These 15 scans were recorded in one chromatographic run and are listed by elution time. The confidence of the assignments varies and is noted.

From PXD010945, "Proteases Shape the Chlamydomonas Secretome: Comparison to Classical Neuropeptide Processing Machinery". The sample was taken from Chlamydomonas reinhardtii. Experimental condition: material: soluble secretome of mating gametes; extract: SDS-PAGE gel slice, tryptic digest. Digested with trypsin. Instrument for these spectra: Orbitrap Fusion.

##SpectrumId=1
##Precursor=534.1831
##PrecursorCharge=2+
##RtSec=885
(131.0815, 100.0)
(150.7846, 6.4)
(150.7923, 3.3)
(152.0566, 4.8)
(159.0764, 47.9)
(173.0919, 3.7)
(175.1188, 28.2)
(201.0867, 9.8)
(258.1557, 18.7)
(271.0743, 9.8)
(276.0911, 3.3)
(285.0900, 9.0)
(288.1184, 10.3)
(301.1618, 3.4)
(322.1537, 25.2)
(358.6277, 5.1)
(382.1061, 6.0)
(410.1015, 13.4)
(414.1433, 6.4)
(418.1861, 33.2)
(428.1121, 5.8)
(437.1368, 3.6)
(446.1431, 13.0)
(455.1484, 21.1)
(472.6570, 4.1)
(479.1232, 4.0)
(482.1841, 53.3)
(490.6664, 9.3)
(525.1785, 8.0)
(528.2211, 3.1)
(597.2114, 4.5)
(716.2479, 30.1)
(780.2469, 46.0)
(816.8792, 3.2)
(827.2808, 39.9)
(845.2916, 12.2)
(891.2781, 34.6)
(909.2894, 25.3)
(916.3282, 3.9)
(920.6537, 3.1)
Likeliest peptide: unassigned

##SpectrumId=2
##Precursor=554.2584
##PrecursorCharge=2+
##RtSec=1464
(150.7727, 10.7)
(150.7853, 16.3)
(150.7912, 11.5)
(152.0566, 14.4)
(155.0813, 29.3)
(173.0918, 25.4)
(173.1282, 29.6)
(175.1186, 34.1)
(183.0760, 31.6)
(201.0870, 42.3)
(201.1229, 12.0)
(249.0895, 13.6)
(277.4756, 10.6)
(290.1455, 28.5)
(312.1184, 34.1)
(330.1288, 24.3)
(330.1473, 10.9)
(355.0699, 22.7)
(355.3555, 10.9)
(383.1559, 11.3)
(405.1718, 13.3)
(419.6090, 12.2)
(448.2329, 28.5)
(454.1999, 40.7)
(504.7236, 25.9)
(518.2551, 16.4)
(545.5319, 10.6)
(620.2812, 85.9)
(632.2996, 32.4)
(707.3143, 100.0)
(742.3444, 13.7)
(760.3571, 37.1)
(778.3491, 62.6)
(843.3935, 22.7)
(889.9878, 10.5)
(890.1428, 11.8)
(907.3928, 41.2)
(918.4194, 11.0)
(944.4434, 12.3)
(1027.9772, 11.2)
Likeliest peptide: unknown

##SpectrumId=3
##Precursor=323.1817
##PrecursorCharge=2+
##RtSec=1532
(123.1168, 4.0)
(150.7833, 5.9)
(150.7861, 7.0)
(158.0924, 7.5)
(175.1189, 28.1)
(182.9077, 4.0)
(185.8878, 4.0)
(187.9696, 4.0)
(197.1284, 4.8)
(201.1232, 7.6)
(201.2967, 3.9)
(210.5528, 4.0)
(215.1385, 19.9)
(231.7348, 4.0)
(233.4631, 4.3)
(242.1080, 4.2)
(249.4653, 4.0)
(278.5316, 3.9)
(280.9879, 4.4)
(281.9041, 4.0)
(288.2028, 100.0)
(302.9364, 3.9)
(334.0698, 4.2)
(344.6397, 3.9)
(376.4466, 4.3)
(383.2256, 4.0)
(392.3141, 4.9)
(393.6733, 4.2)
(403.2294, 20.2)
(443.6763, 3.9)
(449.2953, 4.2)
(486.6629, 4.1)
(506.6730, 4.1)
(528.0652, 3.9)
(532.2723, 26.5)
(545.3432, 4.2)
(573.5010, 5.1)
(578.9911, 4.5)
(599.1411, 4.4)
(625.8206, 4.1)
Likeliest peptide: none found

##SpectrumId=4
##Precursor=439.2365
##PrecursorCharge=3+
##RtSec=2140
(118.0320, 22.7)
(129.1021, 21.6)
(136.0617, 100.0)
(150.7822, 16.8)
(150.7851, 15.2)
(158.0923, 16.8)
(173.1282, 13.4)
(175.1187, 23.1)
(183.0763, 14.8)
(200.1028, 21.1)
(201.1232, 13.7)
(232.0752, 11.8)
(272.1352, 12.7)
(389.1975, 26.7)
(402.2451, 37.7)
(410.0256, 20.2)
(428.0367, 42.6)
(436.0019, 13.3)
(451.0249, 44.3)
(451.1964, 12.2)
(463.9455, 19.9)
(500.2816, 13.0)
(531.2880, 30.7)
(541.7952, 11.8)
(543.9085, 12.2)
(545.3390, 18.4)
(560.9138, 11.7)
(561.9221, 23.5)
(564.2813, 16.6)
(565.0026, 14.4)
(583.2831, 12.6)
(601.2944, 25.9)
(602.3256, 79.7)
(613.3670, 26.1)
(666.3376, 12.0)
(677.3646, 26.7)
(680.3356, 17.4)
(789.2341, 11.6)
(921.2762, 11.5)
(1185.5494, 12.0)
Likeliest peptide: NTKQEIAEINR, probability 95%
Elemental formula: C54H94N18O20
Peak assignments: 158.09 y1-NH3; 175.12 y1; 272.14 y2-NH3; 402.25 y3; 531.29 y4; 541.80 y9-H2O^2; 583.28 b5-H2O; 601.29 b5; 602.33 y5

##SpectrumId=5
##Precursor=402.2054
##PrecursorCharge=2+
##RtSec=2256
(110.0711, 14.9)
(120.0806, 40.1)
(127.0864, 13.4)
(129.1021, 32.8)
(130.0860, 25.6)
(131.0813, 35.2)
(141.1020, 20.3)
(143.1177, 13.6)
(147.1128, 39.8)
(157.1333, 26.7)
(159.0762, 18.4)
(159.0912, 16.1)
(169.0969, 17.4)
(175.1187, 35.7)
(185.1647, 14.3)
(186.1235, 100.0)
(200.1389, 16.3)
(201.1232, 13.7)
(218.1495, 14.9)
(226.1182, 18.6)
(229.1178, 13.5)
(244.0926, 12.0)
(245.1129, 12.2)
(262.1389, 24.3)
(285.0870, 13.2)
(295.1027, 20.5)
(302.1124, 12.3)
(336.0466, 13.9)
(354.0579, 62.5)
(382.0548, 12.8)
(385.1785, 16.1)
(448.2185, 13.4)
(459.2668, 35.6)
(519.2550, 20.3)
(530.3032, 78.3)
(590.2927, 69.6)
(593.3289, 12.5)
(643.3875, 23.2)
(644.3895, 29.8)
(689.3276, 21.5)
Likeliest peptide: NVAAWDK, probability 95%
Elemental formula: C36H54N10O11
Species: Chlamydomonas reinhardtii
Peak assignments: 129.10 y1-H2O; 130.09 y1-NH3; 147.11 y1; 159.09 immonium W; 186.12 a2; 245.11 y2-NH3; 262.14 y2; 448.22 y3; 519.26 y4; 590.29 y5

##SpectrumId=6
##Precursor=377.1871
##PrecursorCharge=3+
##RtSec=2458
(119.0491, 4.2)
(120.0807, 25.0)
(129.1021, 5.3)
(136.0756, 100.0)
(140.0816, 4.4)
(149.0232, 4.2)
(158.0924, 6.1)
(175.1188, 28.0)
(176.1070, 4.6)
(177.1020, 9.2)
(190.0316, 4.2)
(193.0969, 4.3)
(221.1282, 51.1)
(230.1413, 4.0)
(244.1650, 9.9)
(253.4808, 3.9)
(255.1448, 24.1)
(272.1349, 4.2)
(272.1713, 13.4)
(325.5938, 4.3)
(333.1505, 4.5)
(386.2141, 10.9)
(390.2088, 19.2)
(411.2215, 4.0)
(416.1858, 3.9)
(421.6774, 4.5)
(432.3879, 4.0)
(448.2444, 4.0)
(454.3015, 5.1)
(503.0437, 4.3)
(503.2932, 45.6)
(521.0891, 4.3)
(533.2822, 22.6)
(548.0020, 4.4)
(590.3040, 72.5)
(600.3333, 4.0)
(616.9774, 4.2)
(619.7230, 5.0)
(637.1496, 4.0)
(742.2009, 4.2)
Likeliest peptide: no reliable match

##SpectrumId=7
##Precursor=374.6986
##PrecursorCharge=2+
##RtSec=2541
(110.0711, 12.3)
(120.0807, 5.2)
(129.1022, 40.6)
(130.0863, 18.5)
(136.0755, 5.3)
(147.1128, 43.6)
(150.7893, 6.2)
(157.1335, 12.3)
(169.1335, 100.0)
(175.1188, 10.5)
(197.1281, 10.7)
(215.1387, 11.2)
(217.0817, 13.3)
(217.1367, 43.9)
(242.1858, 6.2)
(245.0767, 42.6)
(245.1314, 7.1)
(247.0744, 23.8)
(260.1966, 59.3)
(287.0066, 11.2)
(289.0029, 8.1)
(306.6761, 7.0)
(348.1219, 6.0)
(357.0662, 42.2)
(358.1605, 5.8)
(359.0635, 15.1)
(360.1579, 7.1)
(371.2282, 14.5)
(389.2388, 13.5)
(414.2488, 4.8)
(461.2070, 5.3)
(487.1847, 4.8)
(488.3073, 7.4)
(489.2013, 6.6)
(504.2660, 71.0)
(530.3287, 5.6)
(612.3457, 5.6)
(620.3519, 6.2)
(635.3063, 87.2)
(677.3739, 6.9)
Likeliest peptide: no peptide assigned

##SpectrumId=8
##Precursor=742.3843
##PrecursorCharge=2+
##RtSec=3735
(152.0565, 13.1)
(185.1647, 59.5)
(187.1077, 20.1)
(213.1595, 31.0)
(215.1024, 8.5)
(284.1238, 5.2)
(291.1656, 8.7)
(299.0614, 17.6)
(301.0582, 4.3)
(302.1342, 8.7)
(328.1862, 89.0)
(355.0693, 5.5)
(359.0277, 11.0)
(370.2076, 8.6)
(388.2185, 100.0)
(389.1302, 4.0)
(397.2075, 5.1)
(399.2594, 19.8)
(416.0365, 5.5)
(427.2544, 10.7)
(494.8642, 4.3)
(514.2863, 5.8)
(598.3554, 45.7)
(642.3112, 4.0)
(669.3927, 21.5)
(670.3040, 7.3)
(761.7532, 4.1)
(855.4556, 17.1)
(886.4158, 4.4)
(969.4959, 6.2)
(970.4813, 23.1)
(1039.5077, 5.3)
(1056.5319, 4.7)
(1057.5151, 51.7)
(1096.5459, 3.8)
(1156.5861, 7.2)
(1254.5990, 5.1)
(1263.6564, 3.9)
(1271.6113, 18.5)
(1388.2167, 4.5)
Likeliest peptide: unidentified

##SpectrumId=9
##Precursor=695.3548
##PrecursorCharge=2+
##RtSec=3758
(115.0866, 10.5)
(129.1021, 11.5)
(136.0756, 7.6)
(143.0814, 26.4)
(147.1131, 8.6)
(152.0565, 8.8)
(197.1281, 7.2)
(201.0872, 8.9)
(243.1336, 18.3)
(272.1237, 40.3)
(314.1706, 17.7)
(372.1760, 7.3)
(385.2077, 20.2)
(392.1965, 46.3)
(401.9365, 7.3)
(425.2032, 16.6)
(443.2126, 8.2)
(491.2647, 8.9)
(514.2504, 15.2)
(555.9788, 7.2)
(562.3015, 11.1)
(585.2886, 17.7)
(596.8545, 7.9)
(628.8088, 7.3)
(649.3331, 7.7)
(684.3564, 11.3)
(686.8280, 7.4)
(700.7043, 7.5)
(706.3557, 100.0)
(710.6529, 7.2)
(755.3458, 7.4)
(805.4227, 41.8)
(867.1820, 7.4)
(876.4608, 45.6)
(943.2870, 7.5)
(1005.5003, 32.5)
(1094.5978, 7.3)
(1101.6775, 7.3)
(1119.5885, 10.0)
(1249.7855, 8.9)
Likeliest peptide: no confident match

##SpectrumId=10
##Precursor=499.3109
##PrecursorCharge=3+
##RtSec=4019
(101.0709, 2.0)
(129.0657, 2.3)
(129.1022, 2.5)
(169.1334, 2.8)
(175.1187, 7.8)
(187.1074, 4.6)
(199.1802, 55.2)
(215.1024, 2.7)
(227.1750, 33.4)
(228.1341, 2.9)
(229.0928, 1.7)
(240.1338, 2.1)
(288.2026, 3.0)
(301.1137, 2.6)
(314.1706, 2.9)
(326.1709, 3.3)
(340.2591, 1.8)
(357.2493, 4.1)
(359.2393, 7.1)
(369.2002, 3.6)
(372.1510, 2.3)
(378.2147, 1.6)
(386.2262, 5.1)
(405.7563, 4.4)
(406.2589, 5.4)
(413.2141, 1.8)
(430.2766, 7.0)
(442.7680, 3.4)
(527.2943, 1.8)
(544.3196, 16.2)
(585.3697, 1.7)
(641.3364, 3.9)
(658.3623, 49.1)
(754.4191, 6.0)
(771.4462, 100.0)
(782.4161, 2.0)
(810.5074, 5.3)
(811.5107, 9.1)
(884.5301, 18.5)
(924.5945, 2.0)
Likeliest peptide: unknown

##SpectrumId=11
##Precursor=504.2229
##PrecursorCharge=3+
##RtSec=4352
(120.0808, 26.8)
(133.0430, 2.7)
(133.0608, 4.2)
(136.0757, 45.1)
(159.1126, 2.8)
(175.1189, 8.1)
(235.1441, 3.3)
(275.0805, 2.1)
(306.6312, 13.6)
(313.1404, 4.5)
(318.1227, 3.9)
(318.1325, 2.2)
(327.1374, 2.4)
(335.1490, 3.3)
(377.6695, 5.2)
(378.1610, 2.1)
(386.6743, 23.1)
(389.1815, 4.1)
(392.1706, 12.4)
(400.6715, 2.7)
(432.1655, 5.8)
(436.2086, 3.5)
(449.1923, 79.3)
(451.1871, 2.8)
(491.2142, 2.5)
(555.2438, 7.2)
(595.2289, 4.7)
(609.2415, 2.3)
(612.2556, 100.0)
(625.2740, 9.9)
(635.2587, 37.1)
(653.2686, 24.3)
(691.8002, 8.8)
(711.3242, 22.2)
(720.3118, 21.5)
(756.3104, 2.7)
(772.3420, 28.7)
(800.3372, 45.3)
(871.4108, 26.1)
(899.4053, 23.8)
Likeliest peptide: no reliable match

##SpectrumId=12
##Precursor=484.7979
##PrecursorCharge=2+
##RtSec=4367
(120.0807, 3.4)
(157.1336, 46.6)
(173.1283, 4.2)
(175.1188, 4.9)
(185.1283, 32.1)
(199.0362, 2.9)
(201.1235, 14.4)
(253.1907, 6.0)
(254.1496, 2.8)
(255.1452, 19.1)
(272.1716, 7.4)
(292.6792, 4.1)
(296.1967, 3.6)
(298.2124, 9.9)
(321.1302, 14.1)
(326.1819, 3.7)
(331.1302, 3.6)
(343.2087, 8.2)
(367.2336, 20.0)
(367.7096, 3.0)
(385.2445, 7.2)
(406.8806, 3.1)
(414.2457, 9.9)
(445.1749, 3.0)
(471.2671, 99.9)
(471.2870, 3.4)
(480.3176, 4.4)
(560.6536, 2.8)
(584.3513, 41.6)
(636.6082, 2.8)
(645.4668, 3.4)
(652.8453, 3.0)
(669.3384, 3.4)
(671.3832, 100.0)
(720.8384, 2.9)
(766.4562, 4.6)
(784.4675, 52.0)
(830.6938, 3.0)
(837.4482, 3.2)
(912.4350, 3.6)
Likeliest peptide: ALLSAPGIAR, probability 25%
Peak assignments: 157.13 a2; 173.13 internal LS-CO; 175.12 y1; 185.13 b2; 201.12 internal LS; 292.68 y6^2; 298.21 b3; 367.23 b4-H2O; 385.24 b4; 584.35 y6; 671.38 y7; 766.46 y8-H2O; 784.47 y8

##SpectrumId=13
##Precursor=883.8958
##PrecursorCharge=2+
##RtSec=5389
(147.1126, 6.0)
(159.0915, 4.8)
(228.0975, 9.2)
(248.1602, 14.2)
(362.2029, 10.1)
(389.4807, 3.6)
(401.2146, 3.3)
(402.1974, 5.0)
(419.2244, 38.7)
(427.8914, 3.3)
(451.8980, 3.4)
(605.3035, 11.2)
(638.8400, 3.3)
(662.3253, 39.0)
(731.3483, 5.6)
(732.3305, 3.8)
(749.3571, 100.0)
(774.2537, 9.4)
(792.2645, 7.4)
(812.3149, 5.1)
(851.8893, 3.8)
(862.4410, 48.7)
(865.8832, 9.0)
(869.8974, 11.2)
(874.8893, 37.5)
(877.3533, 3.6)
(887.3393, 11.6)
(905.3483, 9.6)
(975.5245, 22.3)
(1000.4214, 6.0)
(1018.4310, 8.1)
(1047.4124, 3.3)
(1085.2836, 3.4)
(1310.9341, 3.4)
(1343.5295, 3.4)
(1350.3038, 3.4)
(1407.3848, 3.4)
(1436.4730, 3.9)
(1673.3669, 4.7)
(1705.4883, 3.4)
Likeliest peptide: not identified

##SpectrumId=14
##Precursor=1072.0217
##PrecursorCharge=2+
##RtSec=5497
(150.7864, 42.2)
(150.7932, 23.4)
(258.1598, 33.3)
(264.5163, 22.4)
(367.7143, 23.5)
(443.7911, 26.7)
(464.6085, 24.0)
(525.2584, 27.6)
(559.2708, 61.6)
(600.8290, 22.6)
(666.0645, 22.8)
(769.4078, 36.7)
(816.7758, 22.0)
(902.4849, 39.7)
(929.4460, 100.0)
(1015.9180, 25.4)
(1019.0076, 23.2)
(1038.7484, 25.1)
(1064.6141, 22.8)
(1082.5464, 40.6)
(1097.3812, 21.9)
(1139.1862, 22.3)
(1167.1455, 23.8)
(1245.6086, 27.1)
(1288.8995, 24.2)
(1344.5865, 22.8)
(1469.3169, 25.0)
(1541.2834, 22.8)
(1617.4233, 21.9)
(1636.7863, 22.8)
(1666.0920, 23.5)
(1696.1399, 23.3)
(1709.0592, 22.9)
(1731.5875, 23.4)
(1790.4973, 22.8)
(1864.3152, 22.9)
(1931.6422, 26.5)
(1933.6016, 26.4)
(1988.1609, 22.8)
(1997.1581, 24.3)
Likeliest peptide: WVPSEADLYGGAQPLPDAEK, probability 90%
Elemental formula: C97H143N23O32
Species: Chlamydomonas reinhardtii
Peak assignments: 258.16 a2; 559.27 y5; 769.41 y7; 929.45 y18^2; 1082.55 y11; 1245.61 y12

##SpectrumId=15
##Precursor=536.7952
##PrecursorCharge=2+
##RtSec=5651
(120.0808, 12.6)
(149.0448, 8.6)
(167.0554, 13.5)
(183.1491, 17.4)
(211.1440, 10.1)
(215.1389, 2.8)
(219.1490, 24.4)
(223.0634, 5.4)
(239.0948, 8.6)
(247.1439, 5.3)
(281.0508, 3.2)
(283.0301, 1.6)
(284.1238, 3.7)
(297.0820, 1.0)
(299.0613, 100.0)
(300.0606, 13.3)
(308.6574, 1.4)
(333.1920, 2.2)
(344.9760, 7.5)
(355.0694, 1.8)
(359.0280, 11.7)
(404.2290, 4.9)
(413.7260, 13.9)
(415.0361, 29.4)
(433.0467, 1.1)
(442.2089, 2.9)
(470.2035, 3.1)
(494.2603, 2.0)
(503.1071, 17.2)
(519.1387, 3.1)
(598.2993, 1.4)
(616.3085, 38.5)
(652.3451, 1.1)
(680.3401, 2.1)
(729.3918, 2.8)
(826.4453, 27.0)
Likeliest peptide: no reliable match